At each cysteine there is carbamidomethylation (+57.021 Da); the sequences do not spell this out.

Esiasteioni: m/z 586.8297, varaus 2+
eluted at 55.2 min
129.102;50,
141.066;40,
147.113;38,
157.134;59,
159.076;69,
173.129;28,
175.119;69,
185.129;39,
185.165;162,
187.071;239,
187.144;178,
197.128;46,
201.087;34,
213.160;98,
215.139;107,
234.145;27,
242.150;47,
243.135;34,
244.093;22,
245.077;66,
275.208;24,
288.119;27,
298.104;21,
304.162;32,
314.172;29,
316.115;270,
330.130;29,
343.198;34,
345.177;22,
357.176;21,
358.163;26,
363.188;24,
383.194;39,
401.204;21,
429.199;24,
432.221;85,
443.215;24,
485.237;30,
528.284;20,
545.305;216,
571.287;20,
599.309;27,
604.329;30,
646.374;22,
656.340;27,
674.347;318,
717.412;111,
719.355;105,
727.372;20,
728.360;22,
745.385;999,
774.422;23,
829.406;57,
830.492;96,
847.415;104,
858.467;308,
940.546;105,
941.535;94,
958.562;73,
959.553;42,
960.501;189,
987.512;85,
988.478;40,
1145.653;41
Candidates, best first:
* IVIQDQIESK	0.99
Calculated monoisotopic mass: 1171.6449 Da | Error: -0.0 ppm | Matched intensity: 17% | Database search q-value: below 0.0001 | Protein match: Cilia- and flagella-associated protein 44 (g.23961, A0A1B6FQT9) | Protein positions: 1362-1371 | Precursor neutral mass: 1171.645 Da
Assignments: y8 at 960.501, a2 at 185.165, y6 at 719.355, y7 at 847.415, b2 at 213.160, y7-H2O at 829.406, y1-H2O at 129.102, y1 at 147.113, y5 at 604.329, y2 at 234.145, y3 at 363.188, y3-H2O at 345.177
Probable co-eluting peptide: ADEIAELQER, 2+, precursor 587.29. Ions: y1 at 175.119, b2 at 187.071, y2 at 304.162, b3 at 316.115, b4 at 429.199, y3 at 432.221, y4 at 545.305, y5 at 674.347, y6 at 745.385, y7 at 858.467, y8 at 987.512

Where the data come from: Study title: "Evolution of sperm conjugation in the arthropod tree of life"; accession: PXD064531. Sample details: organism: Cuerna striata; material: spermatostyles (pooled from several males); extract: SDS-PAGE gel slice, in-gel tryptic digest; fraction: gel slice 2. For digestion, trypsin was used. The spectra were recorded on Orbitrap Fusion Lumos.